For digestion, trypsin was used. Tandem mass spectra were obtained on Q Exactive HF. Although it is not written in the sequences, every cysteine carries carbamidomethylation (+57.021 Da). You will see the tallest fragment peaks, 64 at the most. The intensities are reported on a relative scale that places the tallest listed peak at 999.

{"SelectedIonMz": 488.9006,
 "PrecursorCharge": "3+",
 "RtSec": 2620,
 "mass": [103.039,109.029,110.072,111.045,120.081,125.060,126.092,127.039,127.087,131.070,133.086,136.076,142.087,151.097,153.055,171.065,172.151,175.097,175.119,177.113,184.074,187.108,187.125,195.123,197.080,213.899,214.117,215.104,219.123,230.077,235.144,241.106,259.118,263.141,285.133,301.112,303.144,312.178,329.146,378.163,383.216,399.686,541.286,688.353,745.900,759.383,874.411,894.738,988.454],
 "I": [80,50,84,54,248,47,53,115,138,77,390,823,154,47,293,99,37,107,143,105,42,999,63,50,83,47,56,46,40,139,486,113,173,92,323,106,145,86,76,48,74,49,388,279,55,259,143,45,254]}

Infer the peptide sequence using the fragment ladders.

The precursor, m/z 488.9006 with charge state 3+, has neutral mass 1463.680 Da.

Reading the y ions from the C-terminus, with water plus a proton (19.018) as the start:
y1 175.119: +156.101 = R
y2 312.178: +137.059 = H
y3 383.216: +71.038 = A
y5 541.286: +158.070 = tentatively A + S, or G + T, order unknown
y6 688.353: +147.067 = F
y7 759.383: +71.030 = A
y8 874.411: +115.028 = D
y9 988.454: +114.043 = N
Subtract the last y ion from the whole peptide (MH+): 476.23 = an unresolved gap

From a start of one proton (1.007), the b ions read from the N-terminal end:
b2 215.104: +214.097 = tentatively D + V, order unknown
b3 378.163: +163.059 = Y

Joining the ladders at b 378.163 and y 988.454: 99.08 = V

That gives {214.097}YVNDAF{158.070}AHR; these steps do not settle the rest.

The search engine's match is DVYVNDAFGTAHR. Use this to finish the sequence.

The gap of 214.097 is DV, calculated 214.095.
The gap of 158.070 is GT, calculated 158.069.
Total: 1463.679 Da calculated, 1463.680 Da from the precursor.

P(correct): 99%
Fragment matches:
175.119,y1
312.178,y2
383.216,y3
541.286,y5
688.353,y6
759.383,y7
874.411,y8
988.454,y9
215.104,b2
378.163,b3
187.108,a2
214.117,internal VN
230.077,internal ND
235.144,internal VY-CO
263.141,internal VY
301.112,internal NDA
329.146,internal VND
110.072,immonium H
120.081,immonium F
136.076,immonium Y